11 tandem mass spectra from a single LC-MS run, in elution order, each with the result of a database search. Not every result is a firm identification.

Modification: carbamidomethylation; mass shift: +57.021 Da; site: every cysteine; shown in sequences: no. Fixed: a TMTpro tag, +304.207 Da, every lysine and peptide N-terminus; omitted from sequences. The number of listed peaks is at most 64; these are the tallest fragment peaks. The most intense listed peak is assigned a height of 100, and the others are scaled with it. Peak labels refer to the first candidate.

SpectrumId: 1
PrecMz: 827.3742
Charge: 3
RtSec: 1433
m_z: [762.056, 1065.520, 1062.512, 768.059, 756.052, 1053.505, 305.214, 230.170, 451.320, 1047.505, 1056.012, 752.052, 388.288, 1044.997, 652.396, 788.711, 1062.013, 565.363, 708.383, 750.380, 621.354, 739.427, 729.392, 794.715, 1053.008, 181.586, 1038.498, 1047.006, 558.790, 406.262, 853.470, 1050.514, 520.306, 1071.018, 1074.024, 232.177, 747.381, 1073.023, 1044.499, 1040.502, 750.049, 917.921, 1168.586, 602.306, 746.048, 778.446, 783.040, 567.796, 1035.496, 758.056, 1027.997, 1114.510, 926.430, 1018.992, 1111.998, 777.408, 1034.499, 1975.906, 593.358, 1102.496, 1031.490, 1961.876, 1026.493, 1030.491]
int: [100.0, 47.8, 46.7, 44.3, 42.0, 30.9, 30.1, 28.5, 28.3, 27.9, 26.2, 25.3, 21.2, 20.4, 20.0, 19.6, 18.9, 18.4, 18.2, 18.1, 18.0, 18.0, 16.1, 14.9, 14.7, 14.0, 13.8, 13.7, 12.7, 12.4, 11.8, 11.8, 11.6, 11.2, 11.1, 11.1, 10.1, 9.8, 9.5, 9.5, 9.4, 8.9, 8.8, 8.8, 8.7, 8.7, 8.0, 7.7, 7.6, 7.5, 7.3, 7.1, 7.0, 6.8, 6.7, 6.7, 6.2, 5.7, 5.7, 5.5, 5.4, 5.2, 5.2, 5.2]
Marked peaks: 451.32: y1, 565.36: y2, 652.40: y3, 739.43: y4, 853.47: y5, 406.26: b1, 520.31: b2, 621.35: b3, 708.38: b4, 1031.49: b6, 777.41: b5-98, 567.80: b8-98^2+, 593.36: a3, 794.72: precursor-98^3+, 305.21: tag ion
Rank 1: TNTSS[Phospho]RNSS[Phospho]NNNSSNK
Estimated confidence: weak, 45%
Could also be: TNTSS[Phospho]RNS[Phospho]SNNNSSNK, very weak, 30%; TNTSSRNS[Phospho]S[Phospho]NNNSSNK, very weak, 15%
Protein match: SNF2 helicase, putative (PF3D7_0624600, C6KT82)

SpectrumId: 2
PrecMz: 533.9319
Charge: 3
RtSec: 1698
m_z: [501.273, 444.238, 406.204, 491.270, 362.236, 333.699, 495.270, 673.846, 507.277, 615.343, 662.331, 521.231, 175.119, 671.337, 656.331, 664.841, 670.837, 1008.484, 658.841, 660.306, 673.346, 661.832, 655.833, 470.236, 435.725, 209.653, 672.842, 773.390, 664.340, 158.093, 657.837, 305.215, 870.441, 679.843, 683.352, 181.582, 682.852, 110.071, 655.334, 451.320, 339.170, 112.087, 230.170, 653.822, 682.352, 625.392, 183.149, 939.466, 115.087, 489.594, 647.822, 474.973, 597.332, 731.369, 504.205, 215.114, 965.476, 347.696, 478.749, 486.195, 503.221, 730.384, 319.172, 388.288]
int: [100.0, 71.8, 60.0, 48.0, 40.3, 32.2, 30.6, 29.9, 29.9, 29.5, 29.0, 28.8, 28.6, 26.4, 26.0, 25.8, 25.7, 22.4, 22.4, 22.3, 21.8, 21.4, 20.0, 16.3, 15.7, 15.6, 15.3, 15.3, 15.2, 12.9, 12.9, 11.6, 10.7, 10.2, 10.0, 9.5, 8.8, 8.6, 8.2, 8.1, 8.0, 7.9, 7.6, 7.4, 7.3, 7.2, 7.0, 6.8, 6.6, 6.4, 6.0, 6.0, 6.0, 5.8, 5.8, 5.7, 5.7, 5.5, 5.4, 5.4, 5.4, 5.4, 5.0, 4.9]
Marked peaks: 175.12: y1, 319.17: y3, 406.20: y4, 521.23: y5, 339.17: y6^2+, 444.24: y8^2+, 362.24: b1, 158.09: y1-17, 215.11: y2-17, 503.22: y5-18, 504.21: y5-17, 660.31: y6-17, 773.39: y7-17, 870.44: y8-17, 435.73: y8-17^2+, 478.75: y9-98^2+, 615.34: b4-98, 501.27: precursor-98^3+, 656.33: int PLRDSS, 112.09: imm(R-17), 305.22: tag ion
Rank 1: GPSS[Phospho]PLRDSSGR
Estimated confidence: strong, 95%
Could also be: -
Modified residues: phosphorylation on S4; Chemical formula: C56[13C]7H108N19[15N]2O25P; Precursor error: +0.0 ppm; Cleavages seen: 7 of 11; Protein match: Early transcribed membrane protein 10.2 (PF3D7_1033200, Q8IJ76); Order not fixed by the main ion series: P2-S4, P5-L6, S10-G11

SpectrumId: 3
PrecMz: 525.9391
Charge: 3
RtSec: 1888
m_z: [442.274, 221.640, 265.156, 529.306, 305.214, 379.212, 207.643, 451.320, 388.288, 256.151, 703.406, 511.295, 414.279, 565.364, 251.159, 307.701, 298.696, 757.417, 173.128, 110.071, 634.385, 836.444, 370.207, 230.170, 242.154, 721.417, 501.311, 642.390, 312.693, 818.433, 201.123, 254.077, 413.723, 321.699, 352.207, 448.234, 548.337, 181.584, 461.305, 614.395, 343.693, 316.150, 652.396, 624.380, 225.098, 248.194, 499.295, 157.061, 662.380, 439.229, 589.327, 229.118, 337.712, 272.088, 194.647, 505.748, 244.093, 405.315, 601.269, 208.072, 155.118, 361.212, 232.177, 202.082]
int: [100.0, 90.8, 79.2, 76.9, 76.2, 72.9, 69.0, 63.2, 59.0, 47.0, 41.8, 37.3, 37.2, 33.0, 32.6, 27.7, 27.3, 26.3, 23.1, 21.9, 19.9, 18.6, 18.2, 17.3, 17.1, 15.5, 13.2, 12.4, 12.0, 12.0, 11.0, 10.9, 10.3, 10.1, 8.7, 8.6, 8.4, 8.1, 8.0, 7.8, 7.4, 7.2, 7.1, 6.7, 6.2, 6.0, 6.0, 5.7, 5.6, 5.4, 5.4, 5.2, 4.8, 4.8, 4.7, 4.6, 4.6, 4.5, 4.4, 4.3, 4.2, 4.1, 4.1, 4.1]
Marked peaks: 451.32: y1, 565.36: y2, 652.40: y3, 442.27: b1, 221.64: b1^2+, 529.31: b2, 265.16: b2^2+, 642.39: b3, 321.70: b3^2+, 757.42: b4, 379.21: b4^2+, 548.34: y2-17, 634.39: y3-18, 721.42: y4-98, 361.21: y4-98^2+, 836.44: y5-98, 511.30: b2-18, 256.15: b2-18^2+, 624.38: b3-18, 312.69: b3-18^2+, 370.21: b4-18^2+, 413.72: b5-98^2+, 414.28: a1, 501.31: a2, 614.40: a3, 173.13: int SL-28, 201.12: int SL, 202.08: int SN, 229.12: int LD, 316.15: int SLD, 110.07: imm(H), 305.21: tag ion
Rank 1: HSLDS[Phospho]SNK
Estimated confidence: strong, 90%
Could also be: HSLDSS[Phospho]NK, very weak, 10%
Modified residues: phosphorylation on S5; Chemical formula: C51[13C]14H109N14[15N]4O24P; Precursor error: +0.2 ppm; Cleavages seen: 7 of 7; Protein match: Zinc finger protein, putative (PF3D7_1317400, A0A5K1K928); Order not fixed by the main ion series: none

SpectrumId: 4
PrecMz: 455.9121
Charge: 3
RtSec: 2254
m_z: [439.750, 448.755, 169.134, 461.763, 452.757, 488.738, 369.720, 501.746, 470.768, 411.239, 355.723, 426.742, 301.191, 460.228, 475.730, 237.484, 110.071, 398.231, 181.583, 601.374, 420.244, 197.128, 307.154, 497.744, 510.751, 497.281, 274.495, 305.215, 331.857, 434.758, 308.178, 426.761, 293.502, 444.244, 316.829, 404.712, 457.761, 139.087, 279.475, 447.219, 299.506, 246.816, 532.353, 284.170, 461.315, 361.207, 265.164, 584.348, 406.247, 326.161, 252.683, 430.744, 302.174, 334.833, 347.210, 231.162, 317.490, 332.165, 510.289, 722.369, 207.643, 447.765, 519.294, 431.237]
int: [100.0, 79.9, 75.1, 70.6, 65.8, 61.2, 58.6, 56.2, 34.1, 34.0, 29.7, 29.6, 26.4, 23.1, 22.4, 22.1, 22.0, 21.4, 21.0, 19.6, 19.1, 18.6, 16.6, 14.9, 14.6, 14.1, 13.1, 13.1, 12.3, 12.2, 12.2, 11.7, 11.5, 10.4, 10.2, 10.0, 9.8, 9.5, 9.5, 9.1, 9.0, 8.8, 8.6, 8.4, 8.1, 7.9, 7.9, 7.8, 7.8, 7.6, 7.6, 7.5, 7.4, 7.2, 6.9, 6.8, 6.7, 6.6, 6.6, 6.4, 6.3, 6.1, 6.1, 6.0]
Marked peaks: 461.32: b1, 231.16: b1^2+, 532.35: b2, 601.37: b3-98, 301.19: b3-98^2+, 369.72: b4-98^2+, 420.24: b5-98^2+, 460.23: b5-18^2+, 470.77: b6-98^2+, 510.75: b6-18^2+, 519.29: b7-98^2+, 110.07: imm(H), 305.22: tag ion
Rank 1: RAS[Phospho]HTTPVL
Estimated confidence: very strong, 99%
Could also be: -
Modified residues: phosphorylation on S3; Chemical formula: C50[13C]7H98N15[15N]2O19P; Precursor error: +0.5 ppm; Cleavages seen: 2 of 8; Protein match: Apical membrane antigen 1 (PF3D7_1133400, Q7KQK5); Order not fixed by the main ion series: S3-L9

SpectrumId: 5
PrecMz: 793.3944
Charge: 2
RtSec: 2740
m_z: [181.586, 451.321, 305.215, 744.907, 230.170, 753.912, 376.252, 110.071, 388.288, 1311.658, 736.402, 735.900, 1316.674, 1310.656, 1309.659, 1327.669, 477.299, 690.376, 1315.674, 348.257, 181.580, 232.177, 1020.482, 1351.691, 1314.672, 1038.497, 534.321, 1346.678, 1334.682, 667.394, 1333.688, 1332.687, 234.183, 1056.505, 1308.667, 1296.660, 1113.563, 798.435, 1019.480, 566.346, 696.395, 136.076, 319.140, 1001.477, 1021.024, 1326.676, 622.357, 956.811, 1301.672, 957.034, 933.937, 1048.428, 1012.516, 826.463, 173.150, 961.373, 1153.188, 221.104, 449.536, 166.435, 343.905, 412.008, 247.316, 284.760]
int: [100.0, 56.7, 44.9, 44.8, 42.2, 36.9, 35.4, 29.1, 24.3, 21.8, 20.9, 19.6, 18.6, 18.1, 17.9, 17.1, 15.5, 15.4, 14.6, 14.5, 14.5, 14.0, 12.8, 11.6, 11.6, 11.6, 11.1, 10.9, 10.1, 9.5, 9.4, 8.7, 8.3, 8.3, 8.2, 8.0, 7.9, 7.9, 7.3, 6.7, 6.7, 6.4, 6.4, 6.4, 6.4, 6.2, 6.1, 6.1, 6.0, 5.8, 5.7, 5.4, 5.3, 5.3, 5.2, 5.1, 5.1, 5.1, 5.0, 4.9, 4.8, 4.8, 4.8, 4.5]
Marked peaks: 451.32: y1, 566.35: y2, 667.39: y3, 798.44: y4, 376.25: b1, 477.30: b2, 534.32: b3, 690.38: b5-98, 348.26: a1, 305.22: tag ion
Rank 1: ATGSS[Phospho]MTDK
Estimated confidence: weak, 50%
Could also be: ATGS[Phospho]SMTDK, weak, 45%
Protein match: Major facilitator superfamily-related transporter, putative (PF3D7_0914700, Q8I305)

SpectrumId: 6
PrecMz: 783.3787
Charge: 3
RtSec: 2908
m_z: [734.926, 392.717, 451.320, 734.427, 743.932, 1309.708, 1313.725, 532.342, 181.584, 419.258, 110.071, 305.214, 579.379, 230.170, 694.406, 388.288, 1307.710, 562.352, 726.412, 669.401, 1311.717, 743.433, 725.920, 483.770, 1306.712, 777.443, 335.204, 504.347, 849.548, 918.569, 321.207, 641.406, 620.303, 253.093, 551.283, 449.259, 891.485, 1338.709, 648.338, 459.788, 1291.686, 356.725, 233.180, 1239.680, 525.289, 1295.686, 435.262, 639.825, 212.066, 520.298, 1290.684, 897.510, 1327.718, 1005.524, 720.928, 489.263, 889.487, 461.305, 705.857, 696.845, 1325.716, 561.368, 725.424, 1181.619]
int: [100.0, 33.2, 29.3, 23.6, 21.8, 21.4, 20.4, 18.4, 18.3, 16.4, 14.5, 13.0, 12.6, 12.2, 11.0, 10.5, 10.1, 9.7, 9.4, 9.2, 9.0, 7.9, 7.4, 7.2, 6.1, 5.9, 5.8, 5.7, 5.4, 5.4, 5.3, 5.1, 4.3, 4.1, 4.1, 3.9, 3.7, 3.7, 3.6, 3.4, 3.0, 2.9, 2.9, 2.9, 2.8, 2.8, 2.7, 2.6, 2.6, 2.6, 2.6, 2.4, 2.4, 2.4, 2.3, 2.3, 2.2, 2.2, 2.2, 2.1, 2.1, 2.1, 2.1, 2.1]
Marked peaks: 451.32: y1, 579.38: y2, 694.41: y3, 419.26: b1, 532.34: b2, 669.40: b3, 335.20: b3^2+, 392.72: b4^2+, 897.51: b5, 449.26: b5^2+, 561.37: y2-18, 562.35: y2-17, 777.44: y4-64, 891.49: y5-64, 1005.52: y6-64, 483.77: b6-98^2+, 1181.62: b8-98, 648.34: b9-98^2+, 504.35: a2, 641.41: a3, 110.07: imm(H), 305.21: tag ion
Rank 1: NLHDLS[Phospho]TNNNM[Oxidation]DQK
Estimated confidence: strong, 95%
Could also be: -
Modified residues: phosphorylation on S6 and oxidation on M11; Chemical formula: C81[13C]14H157N24[15N]4O36PS; Precursor error: +0.8 ppm; Cleavages seen: 8 of 13; Protein match: non-specific serine/threonine protein kinase (PF3D7_0302100, O77306); Order not fixed by the main ion series: S6-M11

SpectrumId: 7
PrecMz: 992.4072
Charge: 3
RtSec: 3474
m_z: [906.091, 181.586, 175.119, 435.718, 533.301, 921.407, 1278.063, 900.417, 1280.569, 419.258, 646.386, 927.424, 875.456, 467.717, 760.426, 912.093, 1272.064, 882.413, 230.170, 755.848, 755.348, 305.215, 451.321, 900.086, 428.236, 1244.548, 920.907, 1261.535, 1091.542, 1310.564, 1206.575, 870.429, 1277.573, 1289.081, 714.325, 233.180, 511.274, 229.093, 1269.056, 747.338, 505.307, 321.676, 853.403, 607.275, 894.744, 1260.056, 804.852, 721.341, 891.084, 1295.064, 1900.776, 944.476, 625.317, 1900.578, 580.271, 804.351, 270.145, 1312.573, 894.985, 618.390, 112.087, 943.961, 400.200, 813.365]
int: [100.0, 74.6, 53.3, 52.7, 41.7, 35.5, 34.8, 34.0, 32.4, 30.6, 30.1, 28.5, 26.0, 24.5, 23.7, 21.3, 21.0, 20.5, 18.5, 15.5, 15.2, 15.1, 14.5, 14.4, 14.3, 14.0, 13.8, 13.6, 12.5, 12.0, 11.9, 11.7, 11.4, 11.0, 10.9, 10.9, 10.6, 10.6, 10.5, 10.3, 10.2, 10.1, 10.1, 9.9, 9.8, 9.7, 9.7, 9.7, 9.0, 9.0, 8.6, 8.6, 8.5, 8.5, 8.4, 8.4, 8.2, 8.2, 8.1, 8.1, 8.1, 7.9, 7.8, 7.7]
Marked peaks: 175.12: y1, 467.72: y7^2+, 419.26: b1, 533.30: b2, 646.39: b3, 760.43: b4, 875.46: b5, 428.24: y3-17, 870.43: y7-64, 435.72: y7-64^2+, 944.48: b6-98, 1091.54: b7-98, 1206.58: b8-98, 505.31: a2, 618.39: a3, 112.09: imm(R-17), 305.22: tag ion
Rank 1: NNLNDS[Phospho]FDS[Phospho]LNNNDNNNM[Oxidation]NRR
Estimated confidence: very strong, 99%
Could also be: -
Modified residues: phosphorylation on S6, phosphorylation on S9 and oxidation on M18; Chemical formula: C104[13C]7H178N38[15N]2O50P2S; Precursor error: +0.4 ppm; Cleavages seen: 7 of 20; Protein match: GYF domain-containing protein (PF3D7_0604500, C6KSP3); Order not fixed by the main ion series: S6-D14, N15-R20

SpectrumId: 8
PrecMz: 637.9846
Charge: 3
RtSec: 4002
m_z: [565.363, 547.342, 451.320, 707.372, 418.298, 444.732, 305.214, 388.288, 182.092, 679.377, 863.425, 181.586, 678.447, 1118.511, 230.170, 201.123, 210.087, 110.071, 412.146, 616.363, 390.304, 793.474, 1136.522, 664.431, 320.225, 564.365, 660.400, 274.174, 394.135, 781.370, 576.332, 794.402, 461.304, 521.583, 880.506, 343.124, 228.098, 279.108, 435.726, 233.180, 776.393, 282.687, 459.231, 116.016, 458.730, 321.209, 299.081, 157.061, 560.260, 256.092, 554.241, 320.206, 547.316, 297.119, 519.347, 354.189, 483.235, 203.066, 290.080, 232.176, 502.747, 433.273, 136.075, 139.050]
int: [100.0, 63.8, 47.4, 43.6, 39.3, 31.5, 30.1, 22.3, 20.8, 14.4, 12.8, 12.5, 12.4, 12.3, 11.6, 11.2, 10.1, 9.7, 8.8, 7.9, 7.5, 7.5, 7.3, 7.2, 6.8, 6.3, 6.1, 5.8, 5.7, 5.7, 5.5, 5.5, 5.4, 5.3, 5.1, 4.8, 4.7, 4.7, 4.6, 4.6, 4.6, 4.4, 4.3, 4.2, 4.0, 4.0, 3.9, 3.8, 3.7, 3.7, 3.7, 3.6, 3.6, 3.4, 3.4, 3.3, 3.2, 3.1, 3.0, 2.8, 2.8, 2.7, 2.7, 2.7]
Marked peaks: 451.32: y1, 565.36: y2, 678.45: y3, 793.47: y4, 880.51: y5, 418.30: b1, 547.34: b2, 707.37: b3, 794.40: b4, 776.39: b4-18, 863.43: b5-98, 1136.52: b8-98, 390.30: a1, 519.35: a2, 679.38: a3, 203.07: int SD, 290.08: int EC, 305.21: tag ion
Rank 1: LECSS[Phospho]ASDINK
Estimated confidence: strong, 90%
Could also be: -
Modified residues: phosphorylation on S5; Chemical formula: C64[13C]14H133N16[15N]4O30PS; Precursor error: +0.7 ppm; Cleavages seen: 9 of 10; Protein match: AP2 domain transcription factor, putative (PF3D7_1107800, Q8IIS4); Order not fixed by the main ion series: S5-A6

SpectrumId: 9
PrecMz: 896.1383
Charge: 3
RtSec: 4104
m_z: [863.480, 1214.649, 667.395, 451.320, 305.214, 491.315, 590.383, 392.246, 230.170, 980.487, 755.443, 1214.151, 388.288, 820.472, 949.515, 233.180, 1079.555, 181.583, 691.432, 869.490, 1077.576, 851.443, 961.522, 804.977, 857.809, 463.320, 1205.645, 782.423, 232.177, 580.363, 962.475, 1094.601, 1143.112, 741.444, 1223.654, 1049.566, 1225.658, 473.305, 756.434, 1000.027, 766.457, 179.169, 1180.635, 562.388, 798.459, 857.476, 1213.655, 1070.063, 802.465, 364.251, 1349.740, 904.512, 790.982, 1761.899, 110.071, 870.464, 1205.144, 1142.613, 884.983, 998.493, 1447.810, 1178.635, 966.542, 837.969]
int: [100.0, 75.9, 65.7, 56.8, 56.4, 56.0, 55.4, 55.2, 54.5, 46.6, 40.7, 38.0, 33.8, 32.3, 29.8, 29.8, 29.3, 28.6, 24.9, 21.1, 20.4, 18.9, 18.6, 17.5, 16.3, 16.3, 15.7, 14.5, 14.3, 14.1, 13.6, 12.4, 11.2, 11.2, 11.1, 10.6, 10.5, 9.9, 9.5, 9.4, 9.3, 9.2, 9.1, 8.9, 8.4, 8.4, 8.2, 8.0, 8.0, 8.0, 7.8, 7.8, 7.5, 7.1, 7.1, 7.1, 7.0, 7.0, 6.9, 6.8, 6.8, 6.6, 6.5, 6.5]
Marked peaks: 451.32: y1, 580.36: y2, 667.40: y3, 782.42: y4, 998.49: y11^2+, 392.25: b1, 491.32: b2, 590.38: b3, 691.43: b4, 820.47: b5, 949.52: b6, 1077.58: b7, 755.44: b8^2+, 804.98: b9^2+, 869.49: b10^2+, 851.44: y5-98, 980.49: y6-98, 1079.56: y7-98, 756.43: y8-98^2+, 884.98: y10-98^2+, 1000.03: y12-98^2+, 1049.57: y13-98^2+, 473.31: b2-18, 802.47: b5-18, 961.52: b12-98^2+, 364.25: a1, 463.32: a2, 562.39: a3, 863.48: precursor-98^3+, 305.21: tag ion
Rank 1: SVVTEEQKVES[Phospho]DSEK
Estimated confidence: very strong, 99%
Could also be: -
Modified residues: phosphorylation on S11; Chemical formula: C93[13C]21H192N21[15N]6O43P; Precursor error: -0.0 ppm; Cleavages seen: 14 of 14; Protein match: Glycophorin-binding protein 130 (GBP130, Q8I6U8); Order not fixed by the main ion series: none

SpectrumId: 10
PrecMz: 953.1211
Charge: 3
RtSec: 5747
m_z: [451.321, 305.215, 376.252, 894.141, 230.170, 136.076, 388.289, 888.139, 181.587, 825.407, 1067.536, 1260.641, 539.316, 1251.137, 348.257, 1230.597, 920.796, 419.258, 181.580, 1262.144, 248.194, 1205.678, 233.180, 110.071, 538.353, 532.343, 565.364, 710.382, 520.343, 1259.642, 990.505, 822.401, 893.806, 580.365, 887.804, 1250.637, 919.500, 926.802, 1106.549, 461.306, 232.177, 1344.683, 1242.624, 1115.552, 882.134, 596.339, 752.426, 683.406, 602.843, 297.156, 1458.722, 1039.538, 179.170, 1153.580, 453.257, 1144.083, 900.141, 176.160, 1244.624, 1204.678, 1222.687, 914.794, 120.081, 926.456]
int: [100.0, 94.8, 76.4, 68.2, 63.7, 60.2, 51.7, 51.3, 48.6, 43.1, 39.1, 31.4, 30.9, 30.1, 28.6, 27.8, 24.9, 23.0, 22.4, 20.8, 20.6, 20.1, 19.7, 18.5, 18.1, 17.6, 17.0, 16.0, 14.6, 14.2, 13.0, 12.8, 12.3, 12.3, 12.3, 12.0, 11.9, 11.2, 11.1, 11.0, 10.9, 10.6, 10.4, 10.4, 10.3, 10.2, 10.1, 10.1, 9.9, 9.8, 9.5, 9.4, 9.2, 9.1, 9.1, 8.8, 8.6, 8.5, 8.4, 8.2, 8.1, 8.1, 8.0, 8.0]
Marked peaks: 451.32: y1, 376.25: b1, 539.32: b2, 596.34: b3, 710.38: b4, 825.41: b5, 1067.54: b7, 1230.60: b8, 520.34: y2-98, 683.41: y3-98, 348.26: a1, 1039.54: a7, 297.16: int PAQ, 453.26: int PAQR, 136.08: imm(Y), 305.22: tag ion
Rank 1: AYGNDELYLNPAQRS[Phospho]YS[Phospho]K
Estimated confidence: moderate, 65%
Could also be: AYGNDELY[Phospho]LNPAQRS[Phospho]YSK, very weak, 15%; AYGNDELYLNPAQRS[Phospho]Y[Phospho]SK, very weak, 10%; AYGNDELY[Phospho]LNPAQRSYS[Phospho]K, very weak, 5%
Protein match: Major facilitator superfamily-related transporter, putative (PF3D7_0614300, C6KSY4)

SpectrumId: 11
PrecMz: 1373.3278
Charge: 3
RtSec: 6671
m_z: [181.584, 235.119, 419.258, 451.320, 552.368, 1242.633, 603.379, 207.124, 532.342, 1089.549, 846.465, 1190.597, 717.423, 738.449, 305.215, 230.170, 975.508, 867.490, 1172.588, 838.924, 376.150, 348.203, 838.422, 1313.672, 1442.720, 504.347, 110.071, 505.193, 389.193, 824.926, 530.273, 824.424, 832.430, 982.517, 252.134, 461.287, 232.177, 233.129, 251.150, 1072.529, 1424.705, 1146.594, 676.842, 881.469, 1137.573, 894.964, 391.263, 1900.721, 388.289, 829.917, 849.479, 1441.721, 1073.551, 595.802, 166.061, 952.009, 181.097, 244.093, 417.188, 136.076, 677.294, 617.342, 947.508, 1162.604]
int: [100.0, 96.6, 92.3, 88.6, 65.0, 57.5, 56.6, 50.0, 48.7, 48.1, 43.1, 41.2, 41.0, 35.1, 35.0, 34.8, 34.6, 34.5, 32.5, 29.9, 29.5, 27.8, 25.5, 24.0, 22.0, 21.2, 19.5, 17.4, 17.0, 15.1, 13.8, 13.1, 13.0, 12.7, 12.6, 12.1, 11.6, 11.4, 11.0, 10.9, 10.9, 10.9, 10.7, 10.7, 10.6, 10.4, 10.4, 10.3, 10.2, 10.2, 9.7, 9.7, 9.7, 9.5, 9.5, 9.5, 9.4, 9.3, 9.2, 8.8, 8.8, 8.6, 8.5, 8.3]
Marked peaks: 451.32: y1, 552.37: y2, 738.45: y3, 867.49: y4, 982.52: y5, 1242.63: y7, 1313.67: y8, 1442.72: y9, 419.26: b1, 532.34: b2, 603.38: b3, 717.42: b4, 846.47: b5, 975.51: b6, 1089.55: b7, 1190.60: b8, 849.48: y4-18, 1424.71: y9-18, 1072.53: b7-17, 1172.59: b8-18, 1441.72: b11-98, 838.42: b13-98^2+, 894.96: b14-98^2+, 391.26: a1, 504.35: a2, 947.51: a6, 1162.60: a8, 207.12: int PH-28, 235.12: int PH, 244.09: int NE, 251.15: int HL, 348.20: int PHL, 376.15: int PYD, 461.29: int PHLI, 505.19: int PYDE, 110.07: imm(H), 136.08: imm(Y), 305.22: tag ion, 838.92: b13-98^2+ iso1
Rank 1: NLANEENTPT[Phospho]APHLIENQYAAEAPYDEWTK
Estimated confidence: very strong, 98%
Could also be: -
Modified residues: phosphorylation on T10; Chemical formula: C167[13C]14H272N41[15N]4O62P; Precursor error: +0.3 ppm; Cleavages seen: 16 of 29; Protein match: Small ribosomal subunit protein uS2 (RPS2, Q8IJD4); Order not fixed by the main ion series: P9-A21, P24-Y25

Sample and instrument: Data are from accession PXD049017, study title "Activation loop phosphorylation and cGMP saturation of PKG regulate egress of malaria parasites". Organism: Plasmodium falciparum 3D7. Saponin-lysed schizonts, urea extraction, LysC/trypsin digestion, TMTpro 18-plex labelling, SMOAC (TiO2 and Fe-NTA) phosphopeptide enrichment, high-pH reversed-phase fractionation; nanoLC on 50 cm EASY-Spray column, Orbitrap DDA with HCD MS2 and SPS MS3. Experimental condition: strain: 3D7; material: schizonts; treatment: compound 2 for 2 h then washout for 15 min; extract: phosphopeptides (SMOAC TiO2 and Fe-NTA), high pH reversed-phase fraction; tmt mix: PKG-GFP control, pkg T695A and pkg T695E lines (rapamycin treated), 3 biological x 2 technical replicates; fraction: 4. Digestion was done with trypsin. MS/MS on Orbitrap Eclipse, fragmentation by HCD.